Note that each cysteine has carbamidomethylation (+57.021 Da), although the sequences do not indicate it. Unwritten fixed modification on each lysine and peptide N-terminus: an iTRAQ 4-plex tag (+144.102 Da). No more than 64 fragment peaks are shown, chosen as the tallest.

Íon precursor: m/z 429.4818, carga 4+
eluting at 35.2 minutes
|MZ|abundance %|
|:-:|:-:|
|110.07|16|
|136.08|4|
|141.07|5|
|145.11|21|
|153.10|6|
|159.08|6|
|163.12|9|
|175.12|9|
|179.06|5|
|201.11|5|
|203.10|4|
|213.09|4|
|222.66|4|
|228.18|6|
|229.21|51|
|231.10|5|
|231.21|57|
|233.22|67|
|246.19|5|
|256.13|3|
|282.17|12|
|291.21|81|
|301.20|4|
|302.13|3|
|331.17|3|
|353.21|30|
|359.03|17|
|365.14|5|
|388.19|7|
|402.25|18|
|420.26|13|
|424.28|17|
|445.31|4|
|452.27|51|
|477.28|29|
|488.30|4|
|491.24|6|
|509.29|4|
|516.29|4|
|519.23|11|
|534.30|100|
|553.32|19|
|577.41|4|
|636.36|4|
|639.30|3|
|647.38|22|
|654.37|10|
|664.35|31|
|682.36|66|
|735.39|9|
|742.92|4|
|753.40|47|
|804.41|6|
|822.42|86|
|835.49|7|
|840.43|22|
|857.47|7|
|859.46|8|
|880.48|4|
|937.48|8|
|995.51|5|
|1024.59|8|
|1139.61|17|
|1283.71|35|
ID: HAVTEASPMLGGEK
Probability: 99%
Modified residues: only the fixed ones | Monoisotopic mass: 1713.8963 Da | Protein's organism: Neisseria gonorrhoeae | Observed mass: 1713.898 Da | Residues whose order the peaks leave open: none
Ion assignments:
110.07 imm H
141.07 internal-AS-H2O
145.11 cleaved tag
159.08 internal-AS
203.10 internal-TE-CO
213.09 internal-TE-H2O
231.10 internal-TE
256.13 internal-ASP
282.17 b(1)+
291.21 y(1)+
302.13 internal-TEA
353.21 b(2)+
402.25 y(2)-H2O+
420.26 y(2)+
424.28 a(3)+
452.27 b(3)+
477.28 y(3)+
516.29 y(4)-H2O+
534.30 y(4)+
553.32 b(4)+
647.38 y(5)+
654.37 a(5)+
664.35 b(5)-H2O+
682.36 b(5)+
735.39 b(6)-H2O+
753.40 b(6)+
822.42 b(7)-H2O+
840.43 b(7)+
857.47 y(7)-H2O+
937.48 b(8)+

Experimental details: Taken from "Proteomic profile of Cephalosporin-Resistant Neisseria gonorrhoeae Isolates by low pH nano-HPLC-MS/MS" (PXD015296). The sample was taken from Neisseria gonorrhoeae. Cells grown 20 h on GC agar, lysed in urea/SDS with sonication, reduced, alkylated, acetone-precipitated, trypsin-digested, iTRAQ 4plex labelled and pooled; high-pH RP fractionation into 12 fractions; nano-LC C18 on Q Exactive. Sample details: material: cells; medium: GC agar; time: 20 h growth; extract: whole-cell lysate, tryptic peptides; itraq channels: reference strain ATCC 49226 (114) and three cephalosporin-resistant clinical isolates (115, 116, 117). For digestion, trypsin was used. Source instrument: Q Exactive.